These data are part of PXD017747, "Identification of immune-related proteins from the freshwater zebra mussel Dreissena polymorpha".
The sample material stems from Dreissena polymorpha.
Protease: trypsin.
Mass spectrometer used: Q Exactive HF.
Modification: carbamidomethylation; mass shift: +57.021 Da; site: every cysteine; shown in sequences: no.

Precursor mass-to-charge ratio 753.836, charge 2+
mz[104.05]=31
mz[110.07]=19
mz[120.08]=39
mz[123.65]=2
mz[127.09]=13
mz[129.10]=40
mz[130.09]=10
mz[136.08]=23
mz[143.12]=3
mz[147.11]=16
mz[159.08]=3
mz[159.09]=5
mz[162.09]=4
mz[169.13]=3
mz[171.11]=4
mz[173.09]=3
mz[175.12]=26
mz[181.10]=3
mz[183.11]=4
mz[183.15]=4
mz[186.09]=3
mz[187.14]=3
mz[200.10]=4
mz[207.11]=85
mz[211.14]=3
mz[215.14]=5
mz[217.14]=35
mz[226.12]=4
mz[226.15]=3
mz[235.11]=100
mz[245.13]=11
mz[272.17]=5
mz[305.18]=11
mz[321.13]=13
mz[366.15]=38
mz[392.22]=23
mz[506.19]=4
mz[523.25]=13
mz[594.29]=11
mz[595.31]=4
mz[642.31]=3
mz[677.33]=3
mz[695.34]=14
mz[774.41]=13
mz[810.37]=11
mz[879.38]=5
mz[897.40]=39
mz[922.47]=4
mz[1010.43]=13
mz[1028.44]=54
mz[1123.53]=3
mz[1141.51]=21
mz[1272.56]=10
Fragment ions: y1 +K at 147.11, y3 +GT at 305.18, y4 +S at 392.22, y5 +M at 523.25, y6 +A at 594.29, y7 +T at 695.34, y8 +D at 810.37, y9 +S at 897.40, y10 +M at 1028.44, y11 +I at 1141.51, y12 +M at 1272.56, b2 +SF at 235.11, b3 +M at 366.15, y1-H2O at 129.10, y1-NH3 at 130.09, y7-H2O at 677.33, y9-H2O at 879.38, y10-H2O at 1010.43, y11-H2O at 1123.53, a2 at 207.11, int GT at 159.08, int TA at 173.09, int MI-CO at 217.14, int MI at 245.13, immonium M at 104.05, immonium F at 120.08
Potential peptides: {"SFMIMSDTAMSGTK": 0.99}
Mods: none; Elemental formula: C62H103N15O22S3; Intensity explained: 78%; From protein: Cytochrome c oxidase subunit 2 (COX2, A0A1P8NLX1); Organism: Dreissena polymorpha; Measured neutral mass: 1505.657 Da; Order not fixed by the main ion series: S1-F2, G12-T13